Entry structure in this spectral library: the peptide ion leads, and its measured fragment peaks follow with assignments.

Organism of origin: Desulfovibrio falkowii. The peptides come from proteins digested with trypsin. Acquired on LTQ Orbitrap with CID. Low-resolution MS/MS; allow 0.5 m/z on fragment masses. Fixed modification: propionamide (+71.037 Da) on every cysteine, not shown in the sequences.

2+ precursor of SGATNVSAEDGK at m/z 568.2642
BEGIN PEAKS
170.64/2
198.06/2 b3-H2O
204.10/4 y2
215.71/7
298.95/4
317.13/5 b4
319.26/3 y3
376.02/3
386.15/3
395.97/3
411.03/3
412.02/2
413.11/6 b5-H2O
413.97/6
421.01/2
431.18/3
448.34/4
456.37/2
460.59/6
484.88/6
487.54/13
495.02/9
496.34/10 y10++
502.27/2
512.03/7
512.90/37
513.74/2
515.74/2
519.25/8 y5
523.04/2
524.71/3 y11++
530.18/38 b6
531.11/3 b6 13C
533.37/2
536.77/2
538.92/2
541.62/3
544.87/2
545.89/3
549.28/6
550.25/14
550.98/8
559.32/100 parent-H2O++
587.73/3
599.45/5
600.16/2 b7-NH3
606.25/80 y6
607.30/4 y6 13C
616.92/3
670.25/2 b8-H2O
687.46/3
688.26/3
705.40/22 y7
800.23/2 b9-NH3
817.03/5
818.79/6
819.40/24 y8
820.31/2 y8 13C
914.09/3
915.03/2
919.62/2
920.38/23 y9
932.13/13
991.42/3 y10
END PEAKS
Confidence: 0.99

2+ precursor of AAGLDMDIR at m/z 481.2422
BEGIN PEAKS
142.75/11 b2
155.02/4
200.05/16 b3
200.97/7
228.87/5
229.97/6
242.19/6
261.17/6
284.88/27
285.74/4
288.21/26 y2
289.03/9
294.34/4
309.04/5
312.34/12
312.97/20 b4
371.40/6
375.43/7
403.46/4
408.68/8
410.01/37 y7++ or b5-H2O
427.77/10
428.38/9
435.81/5
443.96/14
445.64/18 y8++
453.85/8
455.81/4
462.87/14
463.91/15
469.43/6
471.66/48
472.40/58 parent-H2O++
498.00/5
499.32/9
512.34/5
516.09/6 y4-H2O
517.43/8
531.12/14 a6
534.26/23 y4
539.90/8
554.16/5
558.95/9 b6
561.99/6
617.67/8
618.53/6
627.46/6
647.03/6
649.29/100 y5
650.08/7
651.10/5
655.31/6
656.15/6 b7-H2O
671.34/4
672.27/6
674.07/36 b7
675.23/4 b7 13C
698.73/4
730.45/5
731.12/6
786.92/18
819.28/77 y7
820.40/5 y7 13C
890.30/5 y8
END PEAKS
Confidence: 0.99

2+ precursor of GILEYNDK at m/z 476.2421
BEGIN PEAKS
143.12/5
170.83/20 b2
192.57/6
210.03/4
229.77/5
238.78/15
281.32/12
282.01/9
283.88/89 b3
289.05/5
361.15/15
367.84/5
368.73/11
370.59/8
371.93/9
382.53/4
387.65/5
391.23/25 y6++
397.14/7
399.53/19
402.67/11
407.61/6
411.99/7
412.92/10 b4
414.96/5
417.33/8
429.65/15
431.11/12
432.47/9
434.43/10
437.71/8
439.51/7
442.50/5
444.01/8
447.69/8 y7++
452.11/6
454.25/15
458.23/100
459.14/10
461.21/17
463.69/37
465.96/10
467.38/11 parent-H2O++
479.77/6
489.31/5
493.44/22
494.63/21
495.97/6
508.03/19
511.23/5
513.39/12
520.05/5
530.72/5
539.09/36 y4
576.05/8 b5
600.38/7
668.32/23 y5
708.91/5
723.49/9
728.38/6
781.32/70 y6
782.18/4 y6 13C
791.45/9
929.76/5
END PEAKS
Confidence: 0.95